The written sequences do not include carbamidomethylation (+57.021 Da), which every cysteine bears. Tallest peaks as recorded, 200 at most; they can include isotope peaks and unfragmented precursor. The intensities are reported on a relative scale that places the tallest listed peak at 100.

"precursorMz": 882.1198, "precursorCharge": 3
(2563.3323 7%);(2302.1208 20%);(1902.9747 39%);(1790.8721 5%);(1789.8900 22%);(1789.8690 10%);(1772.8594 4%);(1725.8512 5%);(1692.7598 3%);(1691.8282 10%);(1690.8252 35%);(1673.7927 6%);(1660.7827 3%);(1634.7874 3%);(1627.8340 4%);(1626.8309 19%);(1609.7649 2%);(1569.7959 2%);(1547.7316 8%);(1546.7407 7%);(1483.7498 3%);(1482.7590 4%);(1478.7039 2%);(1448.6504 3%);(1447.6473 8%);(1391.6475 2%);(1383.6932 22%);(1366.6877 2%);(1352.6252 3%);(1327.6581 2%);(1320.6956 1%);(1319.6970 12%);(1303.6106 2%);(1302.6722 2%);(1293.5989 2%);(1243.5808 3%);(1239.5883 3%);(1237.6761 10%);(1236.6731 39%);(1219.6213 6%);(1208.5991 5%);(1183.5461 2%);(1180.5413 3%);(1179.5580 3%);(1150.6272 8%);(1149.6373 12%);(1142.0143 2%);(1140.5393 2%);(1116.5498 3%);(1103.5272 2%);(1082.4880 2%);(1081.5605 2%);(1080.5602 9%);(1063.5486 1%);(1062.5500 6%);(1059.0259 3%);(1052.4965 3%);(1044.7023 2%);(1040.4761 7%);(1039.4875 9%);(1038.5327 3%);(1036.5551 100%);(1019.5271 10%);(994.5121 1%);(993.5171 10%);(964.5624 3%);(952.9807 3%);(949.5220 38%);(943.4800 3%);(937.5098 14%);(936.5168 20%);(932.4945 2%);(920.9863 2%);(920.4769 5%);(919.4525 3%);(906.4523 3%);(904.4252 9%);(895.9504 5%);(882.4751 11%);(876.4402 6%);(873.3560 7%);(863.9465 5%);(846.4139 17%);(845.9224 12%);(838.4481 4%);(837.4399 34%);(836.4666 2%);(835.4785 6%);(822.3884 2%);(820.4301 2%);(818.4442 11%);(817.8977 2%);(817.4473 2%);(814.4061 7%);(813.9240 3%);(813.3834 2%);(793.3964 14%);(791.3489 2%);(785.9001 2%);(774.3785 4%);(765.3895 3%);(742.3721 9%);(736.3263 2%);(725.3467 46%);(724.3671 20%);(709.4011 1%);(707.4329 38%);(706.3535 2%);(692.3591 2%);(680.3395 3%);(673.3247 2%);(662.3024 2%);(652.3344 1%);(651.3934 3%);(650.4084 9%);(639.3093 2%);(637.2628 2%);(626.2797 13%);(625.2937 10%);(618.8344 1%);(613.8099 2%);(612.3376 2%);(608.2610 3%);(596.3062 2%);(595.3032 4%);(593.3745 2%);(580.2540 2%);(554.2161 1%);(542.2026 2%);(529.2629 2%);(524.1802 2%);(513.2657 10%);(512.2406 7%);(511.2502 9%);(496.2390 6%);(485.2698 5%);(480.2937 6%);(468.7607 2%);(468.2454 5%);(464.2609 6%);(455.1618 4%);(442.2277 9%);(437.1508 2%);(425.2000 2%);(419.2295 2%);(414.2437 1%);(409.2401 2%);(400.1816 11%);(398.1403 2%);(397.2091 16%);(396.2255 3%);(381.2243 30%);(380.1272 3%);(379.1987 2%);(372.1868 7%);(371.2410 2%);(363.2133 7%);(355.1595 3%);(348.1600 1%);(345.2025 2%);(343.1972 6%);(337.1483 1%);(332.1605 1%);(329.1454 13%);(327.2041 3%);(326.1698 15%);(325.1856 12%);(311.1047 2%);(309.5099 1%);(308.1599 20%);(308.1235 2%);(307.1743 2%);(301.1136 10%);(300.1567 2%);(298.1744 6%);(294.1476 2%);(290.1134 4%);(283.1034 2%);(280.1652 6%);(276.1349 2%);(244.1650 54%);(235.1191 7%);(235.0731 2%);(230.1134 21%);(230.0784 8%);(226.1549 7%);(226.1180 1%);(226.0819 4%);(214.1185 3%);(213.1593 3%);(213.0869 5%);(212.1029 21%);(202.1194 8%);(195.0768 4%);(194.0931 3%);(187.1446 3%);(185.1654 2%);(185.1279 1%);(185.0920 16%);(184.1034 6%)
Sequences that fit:
1. QTIADNVLVGSYM[Oxidation]SLSNQGGLVHPK - 0.99
PTMs: oxidation on M13 | Calculated monoisotopic mass: 2643.3327 Da | Bonds covered: 16 of 24 | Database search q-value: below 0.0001 | Protein match: Eukaryotic translation initiation factor 6 (spd3, A0A8S8ZJT0) | Position in protein: 140-164 | Taxon: Sordaria macrospora | Precursor neutral mass: 2643.338 Da | Stretches of unproven order: Q1-T2, A4-D5, N6-V7, G10-Y12, Q18-G20, P24-K25
Fragment assignments: 185.1279 internal-IA | 185.1654 internal-VL-CO | 202.1194 a2+ | 212.1029 b2-H2O+ | 213.0869 b2-NH3+ | 213.1593 internal-VL | 214.1185 internal-NV | 226.1549 y2-H2O+ | 230.0784 internal-DN | 230.1134 b2+ | 235.0731 internal-M[Oxidation]S | 235.1191 internal-HP | 244.1650 y2+ | 290.1134 internal-GSY-H2O | 300.1567 internal-IAD | 301.1136 internal-ADN | 308.1235 internal-GSY | 311.1047 internal-YM[Oxidation] | 325.1856 b3-H2O+ | 326.1698 b3-NH3+ | 327.2041 internal-NVL | 329.1454 internal-DNV | 343.1972 b3+ | 348.1600 internal-M[Oxidation]SL | 363.2133 y3-H2O+ | 380.1272 internal-SYM[Oxidation]-H2O | 381.2243 y3+ | 396.2255 b4-H2O+ | 397.2091 b4-NH3+ | 398.1403 internal-SYM[Oxidation] | 400.1816 internal-ADNV | 442.2277 internal-DNVL | 455.1618 internal-GSYM[Oxidation] | 480.2937 y4+ | 511.2502 b5-H2O+ | 512.2406 b5-NH3+ | 529.2629 b5+ | 593.3745 y5+ | 618.8344 y12++ | 625.2937 b6-H2O+ | 626.2797 b6-NH3+ | 692.3591 y13++ | 724.3671 b7-H2O+ | 725.3467 b7-NH3+ | 742.3721 b7+ | 818.4442 y8-NH3+ | 835.4785 y8+ | 837.4399 b8-H2O+ | 838.4481 b8-H2O+ isotope | 845.9224 y16++ | 876.4402 precursor-NH3+++ | 932.4945 y9-NH3+ | 936.5168 b9-H2O+ | 943.4800 y18-NH3++ | 949.5220 y9+ | 1019.5271 y10-NH3+ | 1036.5551 y10+ | 1080.5602 b11-H2O+ | 1081.5605 b11-H2O+ isotope | 1149.6373 y11+ | 1236.6731 y12+ | 1237.6761 y12+ isotope | 1366.6877 y13-NH3+ | 1383.6932 y13+ | 1391.6475 b13-NH3+ | 1569.7959 y15-CH4SO+ | 1626.8309 y16-CH4SO+ | 1627.8340 y16-CH4SO+ isotope | 1673.7927 y16-NH3+ | 1690.8252 y16+ | 1691.8282 y16+ isotope | 1772.8594 y17-NH3+ | 1789.8900 y17+ | 1902.9747 y18+

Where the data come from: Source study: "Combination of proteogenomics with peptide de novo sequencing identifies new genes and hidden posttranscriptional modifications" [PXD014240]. Organism(s): Sordaria macrospora. The digest was prepared with trypsin.